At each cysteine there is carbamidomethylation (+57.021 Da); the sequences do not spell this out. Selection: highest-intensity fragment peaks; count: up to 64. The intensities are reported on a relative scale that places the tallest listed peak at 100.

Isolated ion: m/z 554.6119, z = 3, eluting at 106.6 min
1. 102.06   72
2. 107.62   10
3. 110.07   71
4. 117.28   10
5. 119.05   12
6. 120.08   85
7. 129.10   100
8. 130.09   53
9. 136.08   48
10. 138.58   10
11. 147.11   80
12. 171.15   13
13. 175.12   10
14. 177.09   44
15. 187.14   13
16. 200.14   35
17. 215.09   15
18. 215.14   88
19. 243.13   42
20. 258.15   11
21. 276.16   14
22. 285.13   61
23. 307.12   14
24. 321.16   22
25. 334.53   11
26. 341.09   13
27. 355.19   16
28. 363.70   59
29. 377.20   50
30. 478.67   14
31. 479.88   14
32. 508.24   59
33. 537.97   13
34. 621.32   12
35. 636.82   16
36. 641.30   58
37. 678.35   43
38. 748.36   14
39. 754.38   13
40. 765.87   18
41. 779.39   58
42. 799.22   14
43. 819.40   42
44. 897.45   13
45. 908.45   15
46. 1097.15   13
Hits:
- LEFHNIETGIMTEK (prob. 99%)
PTMs: none
Cleavages seen: 11 of 13
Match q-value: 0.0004
Measured neutral mass: 1660.814 Da
Stretches of unproven order: L1-E2, H4-N5
Explained peaks:
ion	m/z
immonium E	102.06
immonium H	110.07
immonium F	120.08
y1-H2O	129.10
y1-NH3	130.09
y2(2+)	138.58
y1	147.11
a2	215.14
b2	243.13
y2	276.16
int FH	285.13
b5(2+)	321.16
y3	377.20
y4	508.24
y5	621.32
y11(2+)	636.82
b5	641.30
y6	678.35
b6	754.38
y13-H2O(2+)	765.87
y7	779.39
y8	908.45

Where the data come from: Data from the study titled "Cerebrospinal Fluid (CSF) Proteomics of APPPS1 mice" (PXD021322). Taxonomy: Mus musculus. Experimental condition: material: cerebrospinal fluid; time: adult. Protein cleavage by trypsin. The spectra come from Q Exactive, and fragmentation was by HCD.